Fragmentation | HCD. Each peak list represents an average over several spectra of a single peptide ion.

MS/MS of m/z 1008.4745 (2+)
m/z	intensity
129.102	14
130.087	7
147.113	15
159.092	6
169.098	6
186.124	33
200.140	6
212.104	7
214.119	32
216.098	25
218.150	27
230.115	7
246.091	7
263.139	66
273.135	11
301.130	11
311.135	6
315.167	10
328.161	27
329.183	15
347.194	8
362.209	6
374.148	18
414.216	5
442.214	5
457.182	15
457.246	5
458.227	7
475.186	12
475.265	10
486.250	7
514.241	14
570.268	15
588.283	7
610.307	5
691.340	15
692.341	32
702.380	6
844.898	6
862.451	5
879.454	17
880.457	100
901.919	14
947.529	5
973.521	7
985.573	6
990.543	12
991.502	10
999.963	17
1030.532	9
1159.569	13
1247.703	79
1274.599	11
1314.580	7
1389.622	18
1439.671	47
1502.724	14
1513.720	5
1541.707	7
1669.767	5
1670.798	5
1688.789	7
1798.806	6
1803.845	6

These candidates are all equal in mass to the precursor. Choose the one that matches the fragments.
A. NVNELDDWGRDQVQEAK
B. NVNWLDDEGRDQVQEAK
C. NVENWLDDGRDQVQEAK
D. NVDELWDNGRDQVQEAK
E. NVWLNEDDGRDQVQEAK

Option B. A count of matched b and y ions gives 17 for A, 20 for B, 13 for C, 13 for D and 14 for E.

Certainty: near certain, 99%
Marked peaks:
mz,ion
147.113,y_1
218.150,y_2
347.194,y_3
702.380,y_6
973.521,y_8
1030.532,y_9
1159.569,y_10
1274.599,y_11
1389.622,y_12
1502.724,y_13
1688.789,y_14
844.898,y_14^2
901.919,y_15^2
214.119,b_2
328.161,b_3
514.241,b_4
1314.580,b_11
1541.707,b_13
1669.767,b_14
1798.806,b_15
129.102,y_1-H2O
130.087,y_1-NH3
200.140,y_2-H2O
329.183,y_3-H2O
457.246,y_4-H2O
458.227,y_4-NH3
1670.798,y_14-H2O
311.135,b_3-NH3
610.307,b_5-NH3
186.124,a_2
486.250,a_4
1513.720,a_13
999.963,p-NH3^2
414.216,int NWL
159.092,immonium W